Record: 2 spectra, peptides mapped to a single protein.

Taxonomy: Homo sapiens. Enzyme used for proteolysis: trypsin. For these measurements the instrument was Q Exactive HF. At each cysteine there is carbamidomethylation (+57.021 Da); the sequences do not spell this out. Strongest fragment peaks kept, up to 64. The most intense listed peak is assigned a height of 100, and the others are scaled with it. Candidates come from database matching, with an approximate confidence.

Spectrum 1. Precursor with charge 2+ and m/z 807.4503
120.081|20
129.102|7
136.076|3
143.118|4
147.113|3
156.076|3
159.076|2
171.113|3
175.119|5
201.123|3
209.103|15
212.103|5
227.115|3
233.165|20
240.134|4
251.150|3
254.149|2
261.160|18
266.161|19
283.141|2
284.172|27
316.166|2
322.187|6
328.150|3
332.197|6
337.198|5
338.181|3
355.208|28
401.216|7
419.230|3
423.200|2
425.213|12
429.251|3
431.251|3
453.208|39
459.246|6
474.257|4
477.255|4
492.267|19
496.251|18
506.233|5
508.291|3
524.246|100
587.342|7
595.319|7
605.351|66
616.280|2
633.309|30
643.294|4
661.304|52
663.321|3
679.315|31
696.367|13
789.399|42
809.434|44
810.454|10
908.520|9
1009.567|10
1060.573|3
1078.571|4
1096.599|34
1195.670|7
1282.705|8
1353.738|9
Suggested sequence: FLASVSTVLTSK[Acetyl]YR
Reliability: 90%
Alternatives: none
Annotated peaks:
120.081|20 (imm(F))
129.102|7 (unassigned)
136.076|3 (imm(Y))
143.118|4 (imm(K(ac)))
147.113|3 (unassigned)
156.076|3 (unassigned)
159.076|2 (unassigned)
171.113|3 (unassigned)
175.119|5 (y_1)
201.123|3 (unassigned)
209.103|15 (unassigned)
212.103|5 (unassigned)
227.115|3 (unassigned)
233.165|20 (a_2)
240.134|4 (unassigned)
251.150|3 (unassigned)
254.149|2 (unassigned)
261.160|18 (b_2)
266.161|19 (unassigned)
283.141|2 (unassigned)
284.172|27 (unassigned)
316.166|2 (unassigned)
322.187|6 (unassigned)
328.150|3 (unassigned)
332.197|6 (b_3)
337.198|5 (unassigned)
338.181|3 (y_2)
355.208|28 (unassigned)
401.216|7 (b_4-H2O)
419.230|3 (b_4)
423.200|2 (unassigned)
425.213|12 (unassigned)
429.251|3 (unassigned)
431.251|3 (unassigned)
453.208|39 (unassigned)
459.246|6 (unassigned)
474.257|4 (unassigned)
477.255|4 (unassigned)
492.267|19 (unassigned)
496.251|18 (unassigned)
506.233|5 (unassigned)
508.291|3 (y_3)
524.246|100 (unassigned)
587.342|7 (unassigned)
595.319|7 (y_4)
605.351|66 (unassigned)
616.280|2 (unassigned)
633.309|30 (unassigned)
643.294|4 (unassigned)
661.304|52 (unassigned)
663.321|3 (unassigned)
679.315|31 (unassigned)
696.367|13 (y_5)
789.399|42 (unassigned)
809.434|44 (unassigned)
810.454|10 (unassigned)
908.520|9 (y_7)
1009.567|10 (y_8)
1060.573|3 (unassigned)
1078.571|4 (unassigned)
1096.599|34 (y_9)
1195.670|7 (y_10)
1282.705|8 (y_11)
1353.738|9 (y_12)

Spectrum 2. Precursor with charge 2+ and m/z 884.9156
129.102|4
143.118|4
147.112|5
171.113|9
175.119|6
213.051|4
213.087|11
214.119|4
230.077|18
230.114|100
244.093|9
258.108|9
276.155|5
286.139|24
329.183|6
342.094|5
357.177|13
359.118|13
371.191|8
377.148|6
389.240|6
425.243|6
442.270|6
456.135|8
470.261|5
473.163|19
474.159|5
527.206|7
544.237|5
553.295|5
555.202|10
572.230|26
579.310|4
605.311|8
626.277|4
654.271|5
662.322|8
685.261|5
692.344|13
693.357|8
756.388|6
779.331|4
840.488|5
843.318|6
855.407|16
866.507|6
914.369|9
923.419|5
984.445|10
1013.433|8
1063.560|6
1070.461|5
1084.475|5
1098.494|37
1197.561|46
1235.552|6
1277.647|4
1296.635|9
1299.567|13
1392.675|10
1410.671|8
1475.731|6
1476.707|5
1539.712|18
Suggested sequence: VADALTNAVAHVDDM[Oxidation]PN
Reliability: 99%
Alternatives: none
Annotated peaks:
129.102|4 (unassigned)
143.118|4 (a_2)
147.112|5 (unassigned)
171.113|9 (b_2)
175.119|6 (unassigned)
213.051|4 (unassigned)
213.087|11 (y_2-NH3)
214.119|4 (unassigned)
230.077|18 (unassigned)
230.114|100 (y_2)
244.093|9 (unassigned)
258.108|9 (int. ADA)
276.155|5 (unassigned)
286.139|24 (b_3)
329.183|6 (a_4)
342.094|5 (unassigned)
357.177|13 (b_4)
359.118|13 (unassigned)
371.191|8 (int. ADAL)
377.148|6 (y_3)
389.240|6 (unassigned)
425.243|6 (unassigned)
442.270|6 (unassigned)
456.135|8 (unassigned)
470.261|5 (b_5)
473.163|19 (unassigned)
474.159|5 (unassigned)
527.206|7 (unassigned)
544.237|5 (unassigned)
553.295|5 (b_6-H2O)
555.202|10 (unassigned)
572.230|26 (unassigned)
579.310|4 (unassigned)
605.311|8 (unassigned)
626.277|4 (unassigned)
654.271|5 (unassigned)
662.322|8 (unassigned)
685.261|5 (unassigned)
692.344|13 (unassigned)
693.357|8 (unassigned)
756.388|6 (b_8)
779.331|4 (y_7-CH4SO)
840.488|5 (unassigned)
843.318|6 (unassigned)
855.407|16 (unassigned)
866.507|6 (unassigned)
914.369|9 (y_8)
923.419|5 (unassigned)
984.445|10 (unassigned)
1013.433|8 (y_9)
1063.560|6 (b_11)
1070.461|5 (unassigned)
1084.475|5 (y_10)
1098.494|37 (unassigned)
1197.561|46 (unassigned)
1235.552|6 (unassigned)
1277.647|4 (b_13)
1296.635|9 (unassigned)
1299.567|13 (y_12)
1392.675|10 (b_14)
1410.671|8 (unassigned)
1475.731|6 (unassigned)
1476.707|5 (unassigned)
1539.712|18 (b_15)

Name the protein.
Hemoglobin subunit alpha (HBA1, P69905).

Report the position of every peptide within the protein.
VADALTNAVAHVDDMPN (63-79), FLASVSTVLTSKYR (129-142).

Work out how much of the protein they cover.
31 of 142 residues; coverage 22%.